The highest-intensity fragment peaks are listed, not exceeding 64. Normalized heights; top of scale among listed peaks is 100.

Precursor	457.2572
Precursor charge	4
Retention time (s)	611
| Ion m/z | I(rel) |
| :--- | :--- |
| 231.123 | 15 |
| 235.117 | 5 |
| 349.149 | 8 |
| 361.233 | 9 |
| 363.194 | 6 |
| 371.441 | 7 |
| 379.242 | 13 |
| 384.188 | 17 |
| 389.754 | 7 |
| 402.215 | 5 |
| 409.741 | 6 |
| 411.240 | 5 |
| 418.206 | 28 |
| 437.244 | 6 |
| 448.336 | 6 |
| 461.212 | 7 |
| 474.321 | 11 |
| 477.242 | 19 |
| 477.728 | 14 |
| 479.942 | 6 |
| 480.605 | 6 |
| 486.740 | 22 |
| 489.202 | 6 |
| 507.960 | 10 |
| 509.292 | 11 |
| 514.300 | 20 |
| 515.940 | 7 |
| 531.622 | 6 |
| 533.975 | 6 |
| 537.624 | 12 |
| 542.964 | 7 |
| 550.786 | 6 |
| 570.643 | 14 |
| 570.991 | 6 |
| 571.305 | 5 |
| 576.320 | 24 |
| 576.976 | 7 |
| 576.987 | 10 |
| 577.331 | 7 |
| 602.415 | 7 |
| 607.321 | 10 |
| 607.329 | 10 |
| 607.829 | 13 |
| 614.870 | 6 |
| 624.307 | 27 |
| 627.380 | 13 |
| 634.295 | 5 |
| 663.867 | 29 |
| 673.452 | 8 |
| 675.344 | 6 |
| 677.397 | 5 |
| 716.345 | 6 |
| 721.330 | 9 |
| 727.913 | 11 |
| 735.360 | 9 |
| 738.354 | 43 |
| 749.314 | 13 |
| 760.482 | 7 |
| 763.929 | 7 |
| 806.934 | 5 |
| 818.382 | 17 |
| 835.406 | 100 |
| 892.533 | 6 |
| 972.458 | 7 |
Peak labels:
y3+ +SRT	363.19
y4+ +N	477.24
y5+ +F	624.31
y6+ +N	738.35
y7+ +P	835.41
y7++	418.21
y8+ +H	972.46
y8++	486.74
y9++ +K	550.79
y10++ +I	607.33
y11++ +I	663.87
y12++ +K	727.91
y13+++ +A	509.29
y14++ +S	806.93
y15+++ +N	576.32
y6-NH3+	721.33
y7-NH3+	818.38
y8-H2O++	477.73
internal-HP	235.12
internal-FNS	349.15
internal-PNFNSR	716.35
y10++ 13C	607.83
Possible sequences: {"VNSAKIIKHPNFNSRT": 0.99}
PTMs: none
Precursor error: +2.1 ppm
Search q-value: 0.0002
Measured neutral mass: 1825.000 Da
Residues whose order the peaks leave open: S14-T16

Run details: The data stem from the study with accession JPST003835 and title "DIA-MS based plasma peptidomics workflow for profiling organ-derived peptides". The material is from Mus musculus. The sample: material: pancreas; extract: endogenous peptide extract. There was no protease digestion in this experiment. Spectra were acquired on timsTOF HT.